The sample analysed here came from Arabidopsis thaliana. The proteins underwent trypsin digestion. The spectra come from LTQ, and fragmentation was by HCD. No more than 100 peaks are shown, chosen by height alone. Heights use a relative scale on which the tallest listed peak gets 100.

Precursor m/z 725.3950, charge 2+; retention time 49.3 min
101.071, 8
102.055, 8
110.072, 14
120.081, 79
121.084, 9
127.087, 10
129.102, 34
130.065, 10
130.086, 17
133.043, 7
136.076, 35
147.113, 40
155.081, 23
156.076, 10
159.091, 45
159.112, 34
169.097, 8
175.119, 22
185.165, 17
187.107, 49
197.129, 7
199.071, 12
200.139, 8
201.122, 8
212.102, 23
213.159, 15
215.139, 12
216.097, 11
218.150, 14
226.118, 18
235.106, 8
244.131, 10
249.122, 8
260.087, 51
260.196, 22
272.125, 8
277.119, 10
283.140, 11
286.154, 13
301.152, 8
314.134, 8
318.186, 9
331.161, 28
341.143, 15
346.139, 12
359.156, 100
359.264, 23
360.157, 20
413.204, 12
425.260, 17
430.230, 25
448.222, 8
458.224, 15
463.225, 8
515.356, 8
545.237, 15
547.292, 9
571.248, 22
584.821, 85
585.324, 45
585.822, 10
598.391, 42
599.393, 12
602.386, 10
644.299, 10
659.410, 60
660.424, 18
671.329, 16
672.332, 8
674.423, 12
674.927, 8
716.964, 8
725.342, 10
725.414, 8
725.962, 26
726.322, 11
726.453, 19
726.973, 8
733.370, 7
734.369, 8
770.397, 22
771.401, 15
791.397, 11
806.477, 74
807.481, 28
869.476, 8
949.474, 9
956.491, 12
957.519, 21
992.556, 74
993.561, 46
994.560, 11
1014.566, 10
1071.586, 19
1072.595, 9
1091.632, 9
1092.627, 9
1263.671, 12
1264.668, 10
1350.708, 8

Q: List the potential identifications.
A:
- VSGDVWFGSGVVLK (90%)

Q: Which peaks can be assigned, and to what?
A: 120.081 imm(F); 121.084 imm(F) M+1; 129.102 y1-H2O; 130.086 y1-NH3; 147.113 y1; 159.091 imm(W); 159.112 a2; 169.097 b2-H2O; 185.165 int VL-CO; 187.107 b2; 213.159 int VL; 226.118 b3-H2O; 244.131 b3; 260.087 int SGD; 260.196 y2; 272.125 int GDV; 286.154 int VW; 301.152 int GSGV; 331.161 a4; 341.143 b4-H2O; 359.156 b4; 359.264 y3; 360.157 b4 M+1; 430.230 a5; 458.224 b5; 515.356 y5; 602.386 y6; 644.299 b6; 659.410 y7; 806.477 y8; 807.481 y8 M+1; 992.556 y9; 993.561 y9 M+1; 994.560 y9 M+2; 1091.632 y10; 1092.627 y10 M+1; 1263.671 y12; 1264.668 y12 M+1; 1350.708 y13

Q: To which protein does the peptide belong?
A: UTP--glucose-1-phosphate uridylyltransferase 1 (UGP1, P57751), residues 425 to 438; number of other genes with the same peptide: 2.